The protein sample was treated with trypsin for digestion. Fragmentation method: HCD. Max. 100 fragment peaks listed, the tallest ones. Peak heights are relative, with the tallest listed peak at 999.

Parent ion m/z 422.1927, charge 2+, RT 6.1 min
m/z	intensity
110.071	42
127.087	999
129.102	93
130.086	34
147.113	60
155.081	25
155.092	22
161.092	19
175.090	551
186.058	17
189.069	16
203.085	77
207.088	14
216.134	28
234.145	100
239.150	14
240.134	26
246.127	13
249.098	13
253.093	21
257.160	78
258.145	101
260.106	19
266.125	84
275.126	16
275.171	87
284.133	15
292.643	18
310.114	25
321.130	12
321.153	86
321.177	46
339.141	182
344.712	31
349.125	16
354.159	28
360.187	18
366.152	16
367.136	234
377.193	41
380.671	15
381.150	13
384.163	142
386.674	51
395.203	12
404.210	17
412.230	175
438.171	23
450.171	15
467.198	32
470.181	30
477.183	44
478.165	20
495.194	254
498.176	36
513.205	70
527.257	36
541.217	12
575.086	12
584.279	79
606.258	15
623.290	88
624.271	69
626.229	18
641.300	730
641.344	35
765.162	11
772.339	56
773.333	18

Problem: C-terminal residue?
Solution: That is lysine (K).

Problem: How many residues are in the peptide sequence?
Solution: 8 residues in total.

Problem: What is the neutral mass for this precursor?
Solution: Neutral mass: 842.371 Da; formula: (m/z − 1.00728) × 2.

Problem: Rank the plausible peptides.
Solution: AMGGDHQK - confident, 99%

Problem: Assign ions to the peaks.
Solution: [(110.071, "immonium H"), (129.102, "y_1-H2O+"), (130.086, "y_1-NH3+"), (147.113, "y_1+"), (175.090, "a_2+"), (189.069, "internal-MG"), (203.085, "b_2+"), (253.093, "internal-DH"), (257.160, "y_2-H2O+"), (258.145, "y_2-NH3+"), (260.106, "b_3+"), (266.125, "internal-HQ"), (275.171, "y_2+"), (284.133, "y_5-NH3++"), (292.643, "y_5++"), (310.114, "internal-GDH"), (321.153, "y_6++"), (367.136, "internal-GGDH"), (381.150, "internal-DHQ"), (386.674, "y_7++"), (395.203, "y_3-NH3+"), (412.230, "y_3+"), (438.171, "internal-GDHQ"), (527.257, "y_4+"), (584.279, "y_5+"), (623.290, "y_6-H2O+"), (624.271, "y_6-NH3+"), (641.300, "y_6+"), (772.339, "y_7+")]

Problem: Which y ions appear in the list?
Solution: y1, y2, y3, y4, y5, y6 and y7.

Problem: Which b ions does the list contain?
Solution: b2 and b3.